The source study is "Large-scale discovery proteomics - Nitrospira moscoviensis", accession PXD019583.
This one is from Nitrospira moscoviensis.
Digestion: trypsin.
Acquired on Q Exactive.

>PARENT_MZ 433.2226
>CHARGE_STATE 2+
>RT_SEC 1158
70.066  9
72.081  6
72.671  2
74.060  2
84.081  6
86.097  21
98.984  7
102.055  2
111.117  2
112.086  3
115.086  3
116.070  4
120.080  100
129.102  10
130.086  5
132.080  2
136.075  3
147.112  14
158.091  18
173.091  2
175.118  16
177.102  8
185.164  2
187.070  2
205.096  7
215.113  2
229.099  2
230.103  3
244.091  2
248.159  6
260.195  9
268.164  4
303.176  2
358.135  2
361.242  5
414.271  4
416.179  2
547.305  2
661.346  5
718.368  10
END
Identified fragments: 147.112 y1 | 248.159 y2 | 361.242 y3 | 547.305 y5 | 661.346 y7 | 718.368 y8 | 205.096 b2 | 129.102 y1-H2O | 130.086 y1-NH3 | 177.102 a2 | 187.070 internal-GE | 244.091 internal-GGE | 74.060 immonium T | 84.081 immonium K-NH3 | 86.097 immonium L/I | 102.055 immonium E | 120.080 immonium F
Matches:
1. FGGGGELTK (confidence 99%)
PTMs: none; Chemical formula: C38H60N10O13; Theoretical neutral mass: 864.4341 Da; Share of listed intensity explained: 66%; Bond coverage: 6 of 8; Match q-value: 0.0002; Source protein: Transcriptional regulator, AraC family (NITMOv2_1714, A0A0K2GB84); Protein positions: 116-124; Species: Nitrospira moscoviensis; Neutral mass: 864.431 Da; Order taken from the database: G5-E6